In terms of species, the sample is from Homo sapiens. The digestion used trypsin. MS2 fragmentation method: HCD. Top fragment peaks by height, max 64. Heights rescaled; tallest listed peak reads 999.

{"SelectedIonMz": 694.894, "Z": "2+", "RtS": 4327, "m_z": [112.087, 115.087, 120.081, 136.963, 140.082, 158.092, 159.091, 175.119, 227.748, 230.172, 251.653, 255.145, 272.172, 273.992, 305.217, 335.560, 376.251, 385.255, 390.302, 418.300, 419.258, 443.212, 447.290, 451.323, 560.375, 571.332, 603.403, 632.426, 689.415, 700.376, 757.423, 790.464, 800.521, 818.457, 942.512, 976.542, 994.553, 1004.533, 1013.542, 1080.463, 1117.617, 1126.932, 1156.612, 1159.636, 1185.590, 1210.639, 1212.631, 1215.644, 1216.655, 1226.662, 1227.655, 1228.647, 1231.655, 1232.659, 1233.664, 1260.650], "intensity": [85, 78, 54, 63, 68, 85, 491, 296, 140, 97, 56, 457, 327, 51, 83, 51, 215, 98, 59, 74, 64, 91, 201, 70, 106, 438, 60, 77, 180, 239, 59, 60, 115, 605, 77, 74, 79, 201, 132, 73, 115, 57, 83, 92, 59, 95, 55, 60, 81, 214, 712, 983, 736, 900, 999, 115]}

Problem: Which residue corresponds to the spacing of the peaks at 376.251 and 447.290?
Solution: Here the gap is 71.039, a match for alanine (A) with its residue mass of 71.037.

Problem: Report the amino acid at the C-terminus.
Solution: Arginine (R)

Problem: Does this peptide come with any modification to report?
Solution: Yes - a TMTpro tag on the N-terminus.

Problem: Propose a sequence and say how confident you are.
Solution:
1) [TMTpro]-AALEEWLPR 0.99

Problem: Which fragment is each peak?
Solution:
m/z 818.457: b5
m/z 159.091: immonium W
m/z 255.145: y2-NH3
m/z 571.332: y4
m/z 272.172: y2
m/z 175.119: y1
m/z 700.376: y5
m/z 376.251: b1
m/z 1004.533: b6
m/z 447.290: b2
m/z 689.415: b4
m/z 1013.542: y8
m/z 1117.617: b7
m/z 560.375: b3
m/z 385.255: y3
m/z 443.212: internal ALEE
m/z 158.092: y1-NH3
m/z 112.087: immonium R-NH3
m/z 305.217: cleaved tag
m/z 942.512: y7
m/z 976.542: a6
m/z 790.464: a5

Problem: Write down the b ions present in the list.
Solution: b1, b2, b3, b4, b5, b6 and b7.